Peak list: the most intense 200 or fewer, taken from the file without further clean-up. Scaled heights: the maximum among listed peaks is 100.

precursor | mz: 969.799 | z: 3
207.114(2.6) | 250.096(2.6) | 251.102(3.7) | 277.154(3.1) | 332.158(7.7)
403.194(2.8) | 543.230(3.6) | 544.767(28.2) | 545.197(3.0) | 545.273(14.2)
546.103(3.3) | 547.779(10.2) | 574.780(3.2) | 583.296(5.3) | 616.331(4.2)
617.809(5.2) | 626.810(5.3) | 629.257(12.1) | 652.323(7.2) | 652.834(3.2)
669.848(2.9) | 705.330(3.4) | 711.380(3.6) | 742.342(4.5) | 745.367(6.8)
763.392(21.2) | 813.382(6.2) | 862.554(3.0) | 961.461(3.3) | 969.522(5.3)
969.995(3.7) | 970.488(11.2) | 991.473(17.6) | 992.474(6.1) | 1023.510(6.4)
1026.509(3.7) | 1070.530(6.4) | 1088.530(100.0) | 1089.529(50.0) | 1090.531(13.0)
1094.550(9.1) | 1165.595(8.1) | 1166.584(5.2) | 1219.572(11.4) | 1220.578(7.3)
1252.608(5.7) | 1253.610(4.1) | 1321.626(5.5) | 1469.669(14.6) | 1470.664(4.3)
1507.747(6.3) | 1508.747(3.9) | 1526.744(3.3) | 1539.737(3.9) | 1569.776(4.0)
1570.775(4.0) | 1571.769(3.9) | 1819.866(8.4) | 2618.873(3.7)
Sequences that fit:
  KLSEASFPYAASSVSYMPPSTMDIAEK - strong, 90%
Modifications: none
Theoretical neutral mass: 2906.3718 Da
Intensity explained: 78%
Bond coverage: 10 of 26
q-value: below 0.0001
Measured neutral mass: 2906.375 Da
Residues whose order the peaks leave open: K1-S6, P8-Y9, S13-V14, S15-Y16, P19-K27
Labelled peaks: 1088.530: y10, 1089.529: y10 iso1, 544.767: y10^2, 763.392: b7, 991.473: y9, 1469.669: y13, 545.273: y10^2 iso1, 1090.531: y10 iso2, 629.257: internal-PPSTMD, 1219.572: y11, 547.779: b10^2, 1094.550: b10, 1819.866: b17, 1165.595: b11, 332.158: internal-SFP, 1220.578: y11 iso1, 1070.530: y10-H2O, 1023.510: b9, 1507.747: b15-H2O, 992.474: y9 iso1, 1252.608: b12, 1321.626: b13-H2O, 626.810: b12^2, 583.296: b11^2, 617.809: b12-H2O^2, 1470.664: y13 iso1, 616.331: b6, 1253.610: b12 iso1, 1508.747: b15-H2O iso1, 251.102: internal-SY, 574.780: b11-NH3^2, 403.194: internal-ASFP

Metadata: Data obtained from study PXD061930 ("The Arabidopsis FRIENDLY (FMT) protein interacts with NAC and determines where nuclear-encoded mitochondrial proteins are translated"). The sample material stems from Arabidopsis thaliana. The study asks which proteins are near the Arabidopsis FRIENDLY (FMT) protein during translation, using TurboID proximity labelling. Seedlings expressing Turbo-FMT or the Turbo-YFP control were labelled with biotin, with or without prior cycloheximide to block translation. Biotinylated proteins were purified and identified by LC-MS/MS. Sample details: material: seedlings; time: 8 days growth, 6 h biotin labelling; medium: liquid medium; extract: streptavidin-purified biotinylated proteins, on-bead trypsin digest. Enzymatic digestion was performed using trypsin. For these measurements the instrument was Q Exactive Plus.